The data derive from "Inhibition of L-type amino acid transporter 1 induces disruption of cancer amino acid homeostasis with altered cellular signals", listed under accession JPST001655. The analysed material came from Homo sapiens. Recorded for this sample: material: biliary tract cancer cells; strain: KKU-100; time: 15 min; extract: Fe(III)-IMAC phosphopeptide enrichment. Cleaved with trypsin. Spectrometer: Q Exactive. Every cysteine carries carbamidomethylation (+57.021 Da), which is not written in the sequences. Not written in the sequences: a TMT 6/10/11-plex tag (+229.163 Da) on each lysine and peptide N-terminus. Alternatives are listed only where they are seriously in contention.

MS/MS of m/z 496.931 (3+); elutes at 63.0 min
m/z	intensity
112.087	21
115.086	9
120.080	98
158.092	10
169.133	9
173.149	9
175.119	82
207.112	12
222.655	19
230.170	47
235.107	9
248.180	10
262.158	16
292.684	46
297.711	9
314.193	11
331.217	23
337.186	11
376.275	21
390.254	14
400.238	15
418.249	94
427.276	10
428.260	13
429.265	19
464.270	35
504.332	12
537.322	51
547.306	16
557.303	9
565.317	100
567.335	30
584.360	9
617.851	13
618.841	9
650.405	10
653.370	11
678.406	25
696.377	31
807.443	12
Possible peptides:
#1 TSFLEGT(ph)LRR, confident, 99%
Mods: phosphorylation on T7; Source protein: Unconventional myosin-X (MYO10, Q9HD67); Protein's organism: Homo sapiens; Neutral mass: 1487.771 Da; Order taken from the database: G6-T7, L8-R9
Peak labels: y1 at 175.12, y3^2 at 222.66, b1 at 331.22, b2 at 418.25, b3 at 565.32, b4 at 678.41, b5 at 807.44, y1-17 at 158.09, y2-17 at 314.19, y3-17 at 427.28, y5-98 at 584.36, y5-98^2 at 292.68, b2-18 at 400.24, b3-18 at 547.31, a2 at 390.25, a3 at 537.32, a4 at 650.41, parent-98^3 at 464.27, int SF-28 at 207.11, int SF at 235.11, immonium R-17 at 112.09, immonium F at 120.08, tag ion at 230.17